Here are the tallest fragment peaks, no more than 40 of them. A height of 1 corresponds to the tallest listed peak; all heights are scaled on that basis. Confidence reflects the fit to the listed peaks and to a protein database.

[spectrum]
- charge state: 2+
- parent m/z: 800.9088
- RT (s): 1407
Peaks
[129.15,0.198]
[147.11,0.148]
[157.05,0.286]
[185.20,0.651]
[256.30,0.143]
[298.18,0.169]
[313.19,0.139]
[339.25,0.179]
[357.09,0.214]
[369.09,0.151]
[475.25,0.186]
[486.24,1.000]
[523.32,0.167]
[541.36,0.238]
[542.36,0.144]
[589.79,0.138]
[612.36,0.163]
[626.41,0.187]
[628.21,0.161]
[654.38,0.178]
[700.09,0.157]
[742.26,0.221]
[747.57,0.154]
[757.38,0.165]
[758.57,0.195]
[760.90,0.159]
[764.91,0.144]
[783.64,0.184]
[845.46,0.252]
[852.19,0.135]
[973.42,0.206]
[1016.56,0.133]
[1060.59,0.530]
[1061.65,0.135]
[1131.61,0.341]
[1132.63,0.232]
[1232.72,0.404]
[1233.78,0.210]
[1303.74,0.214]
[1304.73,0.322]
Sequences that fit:
1. ALLATASQCQQPAGNK (prob. 99%)
Mass error: -0.5 ppm | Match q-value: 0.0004 | Observed mass: 1599.803 Da
Peak identities: 129.15 [y1-H2O] | 147.11 [y1] | 157.05 [a2] | 185.20 [b2] | 298.18 [b3] | 369.09 [b4] | 486.24 [y5] | 523.32 [b6-H2O] | 541.36 [b6] | 628.21 [b7] | 700.09 [y14-H2O(2+)] | 742.26 [y7] | 845.46 [y8] | 973.42 [y9] | 1060.59 [y10] | 1061.65 [y10 M+1] | 1131.61 [y11] | 1132.63 [y11 M+1] | 1232.72 [y12] | 1233.78 [y12 M+1] | 1303.74 [y13]

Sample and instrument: The sample under study is from Mus musculus. Sample conditions: strain: C57BL/6J; material: sciatic nerve myelin fraction (pooled nerves); extract: myelin isolated by sucrose gradient ultracentrifugation. Enzymatic digestion was performed using trypsin. The spectra come from Orbitrap Fusion Lumos, and fragmentation was by HCD. Fragment m/z values are accurate only to about 0.5.